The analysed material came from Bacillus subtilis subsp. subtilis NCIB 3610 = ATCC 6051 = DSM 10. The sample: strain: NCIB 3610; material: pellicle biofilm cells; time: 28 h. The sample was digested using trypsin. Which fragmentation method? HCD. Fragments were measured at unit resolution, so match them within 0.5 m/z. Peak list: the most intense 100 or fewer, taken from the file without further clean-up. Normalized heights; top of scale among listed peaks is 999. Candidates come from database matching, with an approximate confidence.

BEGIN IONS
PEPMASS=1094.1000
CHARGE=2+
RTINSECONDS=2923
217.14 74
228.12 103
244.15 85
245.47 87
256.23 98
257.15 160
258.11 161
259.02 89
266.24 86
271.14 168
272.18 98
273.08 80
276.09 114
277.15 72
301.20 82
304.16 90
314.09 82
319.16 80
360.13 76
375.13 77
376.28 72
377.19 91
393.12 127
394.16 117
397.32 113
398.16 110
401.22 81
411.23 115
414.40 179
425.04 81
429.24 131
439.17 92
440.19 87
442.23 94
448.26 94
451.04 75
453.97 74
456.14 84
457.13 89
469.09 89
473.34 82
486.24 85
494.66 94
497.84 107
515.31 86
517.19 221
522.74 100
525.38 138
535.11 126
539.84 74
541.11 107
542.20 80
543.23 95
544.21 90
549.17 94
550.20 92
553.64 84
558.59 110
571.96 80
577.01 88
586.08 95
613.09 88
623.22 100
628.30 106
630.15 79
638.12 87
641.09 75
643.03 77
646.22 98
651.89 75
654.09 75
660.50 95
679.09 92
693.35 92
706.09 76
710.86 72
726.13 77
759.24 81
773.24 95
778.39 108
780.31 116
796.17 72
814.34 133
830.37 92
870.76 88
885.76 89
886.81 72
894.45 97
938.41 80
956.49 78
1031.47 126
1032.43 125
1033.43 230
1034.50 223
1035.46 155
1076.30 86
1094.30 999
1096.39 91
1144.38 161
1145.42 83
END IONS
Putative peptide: KVTLTISAAASAQDALEEIQK, 0.99
PTMs: none
Molecular formula: C94H163N25O34
Precursor mass error: +2.8 ppm
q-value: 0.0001
Observed mass: 2186.185 Da
Order not shown by the fragments: K1-V2, T3-L4, I6-A8, A12-D14, E18-K21
Annotation:
228.12 b2
301.20 a3
442.23 b4
517.19 y4
543.23 b5
628.30 a6 or y5-H2O
646.22 y5
759.24 y6
814.34 b8
830.37 y7
956.49 b10
1144.38 y10
1145.42 y10 M+1